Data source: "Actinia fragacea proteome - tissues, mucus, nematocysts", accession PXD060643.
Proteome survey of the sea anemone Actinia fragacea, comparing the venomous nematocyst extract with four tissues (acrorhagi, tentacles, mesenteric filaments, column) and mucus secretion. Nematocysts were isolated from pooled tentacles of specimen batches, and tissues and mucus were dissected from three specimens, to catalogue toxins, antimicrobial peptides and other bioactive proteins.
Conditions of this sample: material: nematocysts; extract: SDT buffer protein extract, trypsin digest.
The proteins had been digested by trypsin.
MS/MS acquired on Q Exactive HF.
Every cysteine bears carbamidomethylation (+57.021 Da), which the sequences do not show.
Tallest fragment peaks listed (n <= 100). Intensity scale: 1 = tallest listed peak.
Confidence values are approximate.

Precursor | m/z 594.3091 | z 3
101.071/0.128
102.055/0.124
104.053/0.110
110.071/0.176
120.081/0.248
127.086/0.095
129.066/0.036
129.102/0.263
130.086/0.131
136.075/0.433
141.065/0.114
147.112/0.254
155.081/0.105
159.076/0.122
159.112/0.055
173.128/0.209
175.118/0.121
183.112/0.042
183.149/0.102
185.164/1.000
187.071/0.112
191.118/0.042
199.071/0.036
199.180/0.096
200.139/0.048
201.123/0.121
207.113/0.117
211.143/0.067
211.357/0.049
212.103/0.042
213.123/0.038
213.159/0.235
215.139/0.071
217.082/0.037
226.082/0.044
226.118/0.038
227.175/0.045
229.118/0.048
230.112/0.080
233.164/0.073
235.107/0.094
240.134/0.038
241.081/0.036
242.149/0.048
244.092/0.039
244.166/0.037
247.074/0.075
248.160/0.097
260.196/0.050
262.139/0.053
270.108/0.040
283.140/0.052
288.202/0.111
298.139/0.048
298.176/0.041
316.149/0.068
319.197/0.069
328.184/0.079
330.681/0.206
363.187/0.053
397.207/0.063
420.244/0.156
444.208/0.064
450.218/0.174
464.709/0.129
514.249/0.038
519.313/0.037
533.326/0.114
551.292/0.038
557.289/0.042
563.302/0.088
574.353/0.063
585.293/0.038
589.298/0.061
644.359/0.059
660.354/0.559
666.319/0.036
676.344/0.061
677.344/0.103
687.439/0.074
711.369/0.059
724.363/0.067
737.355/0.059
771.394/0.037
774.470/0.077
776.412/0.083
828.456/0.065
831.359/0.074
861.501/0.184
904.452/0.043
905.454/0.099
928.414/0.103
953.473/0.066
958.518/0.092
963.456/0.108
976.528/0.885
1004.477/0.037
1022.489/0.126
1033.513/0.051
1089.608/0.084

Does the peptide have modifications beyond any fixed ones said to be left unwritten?
None to report.

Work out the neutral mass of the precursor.
It is 1779.905 Da, since (m/z − 1.00728) × 3 gives that value.

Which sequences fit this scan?
GETQLHALDGVPLSSEK
ID confidence: 0.99
Alternatives: none in contention

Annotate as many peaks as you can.
101.07 → imm(Q)
102.06 → imm(E)
110.07 → imm(H)
129.10 → y(1)-H2O
130.09 → y(1)-NH3
147.11 → y(1)
159.08 → a(2)
187.07 → b(2)
270.11 → b(3)-H2O
330.68 → y(6)++
363.19 → y(3)
450.22 → y(4)
563.30 → y(5)
660.35 → y(6)
666.32 → b(6)
737.36 → b(7)
1004.48 → b(10)-H2O
1022.49 → b(10)

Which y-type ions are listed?
y1, y3, y4, y5 and y6.

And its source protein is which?
Nesprin-1-like (LOC116308019, A0A6P8J3K3, Actinia tenebrosa), residues 4299 to 4315.

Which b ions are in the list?
b2, b6, b7 and b10.

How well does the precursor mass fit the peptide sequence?
The computed m/z is 594.3074; the error is therefore +2.9 ppm.